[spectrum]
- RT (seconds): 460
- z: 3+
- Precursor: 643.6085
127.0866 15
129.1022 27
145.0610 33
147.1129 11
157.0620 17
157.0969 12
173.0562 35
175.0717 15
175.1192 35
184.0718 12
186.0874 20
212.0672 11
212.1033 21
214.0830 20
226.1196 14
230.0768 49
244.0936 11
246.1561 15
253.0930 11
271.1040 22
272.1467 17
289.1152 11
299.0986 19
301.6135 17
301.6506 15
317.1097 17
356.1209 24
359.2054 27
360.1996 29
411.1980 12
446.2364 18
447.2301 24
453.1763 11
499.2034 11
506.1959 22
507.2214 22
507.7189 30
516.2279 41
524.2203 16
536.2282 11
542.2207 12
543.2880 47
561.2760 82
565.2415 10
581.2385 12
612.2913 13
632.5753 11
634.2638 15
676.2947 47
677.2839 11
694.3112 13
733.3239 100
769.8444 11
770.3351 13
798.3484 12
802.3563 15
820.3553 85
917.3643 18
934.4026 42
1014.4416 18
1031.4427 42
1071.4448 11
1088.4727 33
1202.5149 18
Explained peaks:
* 175.1192 = y1 +R
* 246.1561 = y2 +A
* 360.1996 = y3 +N
* 447.2301 = y4 +S
* 561.2760 = y5 +N
* 676.2947 = y6 +D
* 733.3239 = y7 +G
* 820.3553 = y8 +S
* 934.4026 = y9 +N
* 1031.4427 = y10 +P
* 516.2279 = y10^2+
* 1088.4727 = y11 +G
* 1202.5149 = y12 +N
* 173.0562 = b2 +DG
* 230.0768 = b3 +G
* 317.1097 = b4 +S
* 542.2207 = b7 +GPA
* 917.3643 = y9-17
* 507.2214 = y10-18^2+
* 507.7189 = y10-17^2+
* 1071.4448 = y11-17
* 536.2282 = y11-17^2+
* 798.3484 = y17-17^2+
* 212.0672 = b3-18
* 299.0986 = b4-18
* 356.1209 = b5-18
* 453.1763 = b6-18
* 581.2385 = b8-18
* 145.0610 = a2
* 289.1152 = a4
* 186.0874 = int GQ
* 212.1033 = int PN
* 226.1196 = int GPA
Rank 1: DGGSGPAGQNGPNSGDNSNAR (confidence 99%)
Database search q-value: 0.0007

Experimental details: Proteins were cut into peptides with trypsin. Instrument = Q Exactive HF; fragmentation = HCD.